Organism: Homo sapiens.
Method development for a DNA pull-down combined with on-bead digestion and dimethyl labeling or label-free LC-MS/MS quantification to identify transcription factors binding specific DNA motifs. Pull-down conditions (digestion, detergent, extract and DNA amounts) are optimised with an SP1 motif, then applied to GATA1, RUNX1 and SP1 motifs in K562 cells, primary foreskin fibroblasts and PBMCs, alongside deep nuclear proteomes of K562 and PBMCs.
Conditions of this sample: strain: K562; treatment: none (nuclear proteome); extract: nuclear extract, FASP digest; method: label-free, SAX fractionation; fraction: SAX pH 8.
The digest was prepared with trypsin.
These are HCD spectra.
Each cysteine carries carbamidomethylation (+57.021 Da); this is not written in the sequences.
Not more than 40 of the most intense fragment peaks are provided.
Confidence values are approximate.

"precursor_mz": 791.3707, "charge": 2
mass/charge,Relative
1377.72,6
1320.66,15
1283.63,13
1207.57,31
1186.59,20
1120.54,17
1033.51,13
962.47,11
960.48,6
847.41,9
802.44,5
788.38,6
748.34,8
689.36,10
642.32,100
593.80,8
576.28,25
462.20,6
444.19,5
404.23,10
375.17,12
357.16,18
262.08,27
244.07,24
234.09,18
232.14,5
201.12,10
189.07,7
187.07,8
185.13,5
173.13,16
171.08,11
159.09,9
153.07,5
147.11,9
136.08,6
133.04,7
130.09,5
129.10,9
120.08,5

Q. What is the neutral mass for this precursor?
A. 1580.727 Da, which is the difference m/z − 1.00728 multiplied by 2.

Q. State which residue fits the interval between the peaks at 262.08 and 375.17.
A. The gap comes to 113.09. The residue that fits is leucine or isoleucine (L/I), residue mass 113.08.

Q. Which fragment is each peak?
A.
129.10 y1-H2O
130.09 y1-NH3
133.04 a1
147.11 y1
159.09 imm(W)
173.13 internal-LS-CO
201.12 internal-LS
234.09 a2
244.07 b2-H2O
262.08 b2
357.16 b3-H2O
375.17 b3
404.23 y3
444.19 b4-H2O
462.20 b4
576.28 y5
689.36 y6
802.44 y7
962.47 y8
1033.51 y9
1120.54 y10
1207.57 y11
1320.66 y12

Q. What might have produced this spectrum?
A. CTLSSACLIGDAWK [almost certain]
Probable co-eluting peptide: GELPPELVQQMEGR/2 at m/z 791.90, with b2 187.07, y2 232.14, y6 748.34, y7 847.41, y8 960.48, y10 1186.59, y11 1283.63